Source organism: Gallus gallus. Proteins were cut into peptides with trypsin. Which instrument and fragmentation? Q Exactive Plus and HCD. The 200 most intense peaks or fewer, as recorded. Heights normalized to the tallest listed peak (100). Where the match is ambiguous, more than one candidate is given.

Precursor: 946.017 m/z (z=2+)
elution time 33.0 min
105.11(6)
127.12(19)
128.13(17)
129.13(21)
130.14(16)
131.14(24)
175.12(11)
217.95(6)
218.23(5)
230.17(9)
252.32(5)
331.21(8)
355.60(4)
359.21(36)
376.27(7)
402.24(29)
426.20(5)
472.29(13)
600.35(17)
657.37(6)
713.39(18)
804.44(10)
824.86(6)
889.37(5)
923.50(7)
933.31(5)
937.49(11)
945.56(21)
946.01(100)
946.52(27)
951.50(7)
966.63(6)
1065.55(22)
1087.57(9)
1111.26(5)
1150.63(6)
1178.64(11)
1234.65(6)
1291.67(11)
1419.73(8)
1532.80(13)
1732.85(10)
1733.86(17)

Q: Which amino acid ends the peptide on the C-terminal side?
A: Arginine [R].

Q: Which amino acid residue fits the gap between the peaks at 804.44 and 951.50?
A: The spacing of 147.06 matches phenylalanine (F), whose residue mass is 147.07.

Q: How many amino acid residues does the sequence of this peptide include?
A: Residues: 14.

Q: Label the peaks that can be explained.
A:
175.12 y1
402.24 y3
713.39 y6
1087.57 y9
1234.65 y10
1291.67 y11
1419.73 y12
1532.80 y13
359.21 b1
472.29 b2
600.35 b3
657.37 b4
804.44 b5
951.50 b6
1065.55 b7
1178.64 b8
923.50 y8-NH3
331.21 a1
1150.63 a8
937.49 precursor-NH3 2+
946.01 precursor 2+
426.20 int. PVDN
230.17 cleaved tag
127.12 reporter
128.13 reporter
129.13 reporter
130.14 reporter
131.14 reporter
946.52 precursor 2+ isotope

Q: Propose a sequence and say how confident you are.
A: (+229.16)-EIQGFFNIPVDNLR [firm]

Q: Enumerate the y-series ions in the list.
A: y1, y3, y6, y9, y10, y11, y12 and y13.

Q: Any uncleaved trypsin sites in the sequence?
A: Zero.

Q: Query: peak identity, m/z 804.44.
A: The m/z 804.44 peak is b5, meaning the first 5 residues (EIQGF), charge 1+.

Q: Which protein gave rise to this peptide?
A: Phosphoribosyl pyrophosphate synthase-associated protein 2 (PRPSAP2, Q5ZL26), residues 151 to 164.